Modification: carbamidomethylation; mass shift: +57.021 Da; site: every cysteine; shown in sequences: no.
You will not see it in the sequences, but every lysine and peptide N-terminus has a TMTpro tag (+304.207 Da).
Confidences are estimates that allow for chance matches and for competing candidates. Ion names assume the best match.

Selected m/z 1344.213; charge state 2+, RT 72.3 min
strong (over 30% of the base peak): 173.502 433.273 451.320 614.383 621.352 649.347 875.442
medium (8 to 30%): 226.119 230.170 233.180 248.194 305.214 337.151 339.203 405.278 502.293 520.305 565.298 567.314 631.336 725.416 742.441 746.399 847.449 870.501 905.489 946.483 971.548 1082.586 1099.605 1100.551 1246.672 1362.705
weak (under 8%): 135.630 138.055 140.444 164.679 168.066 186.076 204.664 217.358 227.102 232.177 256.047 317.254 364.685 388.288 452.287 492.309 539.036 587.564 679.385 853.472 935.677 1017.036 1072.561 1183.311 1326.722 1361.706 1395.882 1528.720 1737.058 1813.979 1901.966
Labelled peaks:
226.12  internal PQ
227.10  internal EP
305.21  whole tag
339.20  internal PQI
405.28  a(1)
433.27  b(1)
451.32  y(1)
452.29  internal PQIL
492.31  a(2)
502.29  b(2)-18
520.31  b(2)
565.30  internal PEPQI
567.31  internal PQILD
614.38  y(2)
621.35  a(3)
631.34  b(3)-18
649.35  b(3)
725.42  y(3)-17
742.44  y(3)
746.40  b(4)
847.45  a(5)
853.47  y(4)-17
870.50  y(4)
875.44  b(5)
971.55  y(5)
1072.56  a(7)
1082.59  y(6)-17
1099.61  y(6)
1100.55  b(7)
1246.67  y(7)
1326.72  b(9)
1361.71  y(8)
1362.71  y(8) 13C
Best hit: QSEPEPQILDFQTQQYK 99%
Modified residues: only the fixed ones | Chemical formula: C108[13C]14H189N25[15N]4O38 | Matched intensity: 72% | Bond coverage: 14 of 16 | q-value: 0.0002 | From protein: Peroxisomal acyl-coenzyme A oxidase 1 (Acox1, P07872) | Residues the ladder does not order: P6-Q7

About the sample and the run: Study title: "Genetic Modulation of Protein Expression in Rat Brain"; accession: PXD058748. Sample organism: Rattus norvegicus. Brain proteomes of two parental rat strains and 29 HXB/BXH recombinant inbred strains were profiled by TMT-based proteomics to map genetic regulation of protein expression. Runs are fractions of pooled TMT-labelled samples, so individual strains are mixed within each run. Recorded for this sample: material: whole brain. The enzyme used for digestion was trypsin. Instrument = Orbitrap Fusion; fragmentation = HCD.